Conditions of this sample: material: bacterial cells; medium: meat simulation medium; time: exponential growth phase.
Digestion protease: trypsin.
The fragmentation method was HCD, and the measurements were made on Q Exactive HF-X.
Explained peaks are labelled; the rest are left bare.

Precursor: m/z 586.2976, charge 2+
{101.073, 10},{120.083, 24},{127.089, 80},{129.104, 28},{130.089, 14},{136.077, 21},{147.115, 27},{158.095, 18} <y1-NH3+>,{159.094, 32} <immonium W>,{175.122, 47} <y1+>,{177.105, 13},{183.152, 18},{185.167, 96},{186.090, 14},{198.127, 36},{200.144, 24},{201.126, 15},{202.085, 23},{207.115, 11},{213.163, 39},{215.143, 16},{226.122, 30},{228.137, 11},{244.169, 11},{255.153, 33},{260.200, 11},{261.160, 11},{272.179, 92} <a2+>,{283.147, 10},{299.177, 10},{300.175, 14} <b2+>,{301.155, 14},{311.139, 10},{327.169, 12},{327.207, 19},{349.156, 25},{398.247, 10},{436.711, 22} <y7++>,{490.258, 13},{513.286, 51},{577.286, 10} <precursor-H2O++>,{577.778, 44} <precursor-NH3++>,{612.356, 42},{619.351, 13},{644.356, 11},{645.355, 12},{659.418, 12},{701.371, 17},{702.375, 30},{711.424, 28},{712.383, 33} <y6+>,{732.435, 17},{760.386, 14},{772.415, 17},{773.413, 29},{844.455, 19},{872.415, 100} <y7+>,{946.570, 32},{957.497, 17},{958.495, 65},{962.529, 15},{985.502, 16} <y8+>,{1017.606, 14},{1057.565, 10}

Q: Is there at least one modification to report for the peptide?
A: Yep: carbamidomethylation on C3.

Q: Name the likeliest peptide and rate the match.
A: WIC[+57.0215]GTEHIR
Est. probability: 98%

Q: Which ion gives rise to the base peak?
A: The m/z 872.415 peak is y7+, meaning the last 7 residues (CGTEHIR), charge 1+.

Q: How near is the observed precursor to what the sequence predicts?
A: theoretical_mz=586.2875; error=+17.3 ppm.

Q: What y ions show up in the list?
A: y1, y6, y7 and y8.